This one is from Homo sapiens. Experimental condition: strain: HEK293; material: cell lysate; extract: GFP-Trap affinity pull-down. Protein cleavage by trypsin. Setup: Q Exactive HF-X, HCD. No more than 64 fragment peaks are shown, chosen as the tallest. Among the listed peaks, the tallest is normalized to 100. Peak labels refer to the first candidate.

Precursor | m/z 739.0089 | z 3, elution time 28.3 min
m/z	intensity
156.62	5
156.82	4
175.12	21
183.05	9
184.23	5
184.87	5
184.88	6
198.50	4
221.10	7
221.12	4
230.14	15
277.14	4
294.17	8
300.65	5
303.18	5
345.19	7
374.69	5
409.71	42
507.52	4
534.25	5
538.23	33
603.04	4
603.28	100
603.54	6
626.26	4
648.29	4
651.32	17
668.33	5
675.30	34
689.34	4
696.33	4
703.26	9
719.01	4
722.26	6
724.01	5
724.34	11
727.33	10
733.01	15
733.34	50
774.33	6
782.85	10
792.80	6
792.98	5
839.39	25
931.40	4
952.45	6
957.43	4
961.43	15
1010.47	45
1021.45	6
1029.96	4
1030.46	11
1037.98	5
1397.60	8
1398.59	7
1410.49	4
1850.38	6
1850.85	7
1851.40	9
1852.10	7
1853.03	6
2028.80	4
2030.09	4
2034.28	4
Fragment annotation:
| m/z | ion |
|---|---|
| 175.12 | y1 +R |
| 303.18 | y2 +Q |
| 230.14 | y3^2 +R |
| 345.19 | y5^2 +TE |
| 409.71 | y6^2 +E |
| 603.28 | y10^2 |
| 782.85 | y13^2 +PFD |
| 839.39 | y14^2 +I |
| 961.43 | y16^2 +ED |
| 294.17 | b2 +HR |
| 538.23 | b4 +ED |
| 651.32 | b5 +I |
| 374.69 | b6^2 +P |
| 1010.47 | b8 +FD |
| 534.25 | b9^2 +G |
| 1397.60 | b12 +TND |
| 1030.46 | y8-NH3 |
| 774.33 | y13-NH3^2 |
| 277.14 | b2-NH3 |
| 733.01 | precursor-H2O^3 |
| 733.34 | precursor-NH3^3 |
Ranking:
1. HREDIPFDGTNDETERQR (confidence 0.99)
Theoretical neutral mass: 2214.0050 Da | Neutral mass: 2214.005 Da